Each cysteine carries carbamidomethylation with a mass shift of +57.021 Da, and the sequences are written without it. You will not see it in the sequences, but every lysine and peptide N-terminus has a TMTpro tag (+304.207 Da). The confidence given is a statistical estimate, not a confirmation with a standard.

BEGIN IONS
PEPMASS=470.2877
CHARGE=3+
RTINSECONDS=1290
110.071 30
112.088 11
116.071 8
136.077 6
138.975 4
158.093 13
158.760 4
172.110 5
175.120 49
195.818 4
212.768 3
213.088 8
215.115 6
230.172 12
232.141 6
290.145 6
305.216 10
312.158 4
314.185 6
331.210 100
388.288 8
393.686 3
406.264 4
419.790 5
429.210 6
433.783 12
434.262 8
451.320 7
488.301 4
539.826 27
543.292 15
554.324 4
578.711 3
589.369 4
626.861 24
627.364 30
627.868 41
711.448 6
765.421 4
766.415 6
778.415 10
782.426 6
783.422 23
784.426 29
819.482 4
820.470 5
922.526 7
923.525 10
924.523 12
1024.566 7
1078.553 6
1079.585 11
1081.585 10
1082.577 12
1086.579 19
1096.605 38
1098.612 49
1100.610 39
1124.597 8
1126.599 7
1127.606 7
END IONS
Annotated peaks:
| m/z | ion |
|---|---|
| 175.120 | y1 +R |
| 232.141 | y2 +G |
| 331.210 | y3 +V |
| 543.292 | y5 +PD |
| 488.301 | y6^2 +K |
| 434.262 | b1 +E |
| 433.783 | b2^2 +K |
| 539.826 | b4^2 +PD |
| 158.093 | y1-NH3 |
| 215.115 | y2-NH3 |
| 314.185 | y3-NH3 |
| 429.210 | y4-NH3 |
| 406.264 | a1 |
| 312.158 | int. PDV |
| 112.088 | imm(R-NH3) |
| 305.216 | tag ion |
Sequences that fit: {"EKPDVGR": "98%"}
Modifications: only the fixed ones
Mass error: +5.8 ppm
Backbone bonds with an ion: 5 of 6
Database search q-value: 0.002
Protein match: Conserved oligomeric Golgi complex subunit 8 (Cog8, Q9JJA2)
Residues: 48-54
Residues whose order the peaks leave open: P3-D4

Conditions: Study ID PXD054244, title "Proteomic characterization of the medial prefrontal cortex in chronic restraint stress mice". Material from Mus musculus was analysed. Sample details: material: medial prefrontal cortex. The digestion used trypsin. The instrument used was Orbitrap Fusion Lumos.